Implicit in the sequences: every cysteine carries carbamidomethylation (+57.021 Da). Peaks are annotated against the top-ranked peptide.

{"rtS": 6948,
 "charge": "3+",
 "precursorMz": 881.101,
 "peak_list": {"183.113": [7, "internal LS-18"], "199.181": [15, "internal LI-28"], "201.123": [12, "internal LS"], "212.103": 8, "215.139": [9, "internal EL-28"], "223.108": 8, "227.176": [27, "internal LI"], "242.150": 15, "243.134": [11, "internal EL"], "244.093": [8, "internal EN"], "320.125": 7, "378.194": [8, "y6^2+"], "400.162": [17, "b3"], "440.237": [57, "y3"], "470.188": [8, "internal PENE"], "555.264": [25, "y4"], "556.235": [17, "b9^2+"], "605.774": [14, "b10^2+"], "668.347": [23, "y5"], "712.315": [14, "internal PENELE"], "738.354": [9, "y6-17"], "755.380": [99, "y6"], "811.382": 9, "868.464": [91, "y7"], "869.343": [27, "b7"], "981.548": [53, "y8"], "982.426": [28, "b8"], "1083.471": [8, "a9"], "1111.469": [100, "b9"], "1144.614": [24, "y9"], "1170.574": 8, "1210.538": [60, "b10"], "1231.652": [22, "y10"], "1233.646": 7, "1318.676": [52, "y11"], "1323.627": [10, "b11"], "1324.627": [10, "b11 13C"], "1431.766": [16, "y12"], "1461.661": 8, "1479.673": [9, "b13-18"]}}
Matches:
1. FDHPENELEVLSSYLISLDQHR (prob. 0.99)
Chemical formula: C117H177N31O39
Calculated monoisotopic mass: 2640.2820 Da
Explained intensity: 93%
Observed mass: 2640.281 Da
Order taken from the database: F1-H3, P4-E7, Q20-R22

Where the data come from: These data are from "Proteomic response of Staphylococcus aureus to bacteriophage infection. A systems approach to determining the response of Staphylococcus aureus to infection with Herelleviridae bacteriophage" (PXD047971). Sample source (organism): Staphylococcus aureus. Digestion enzyme: trypsin. Note that the instrument was Q Exactive HF.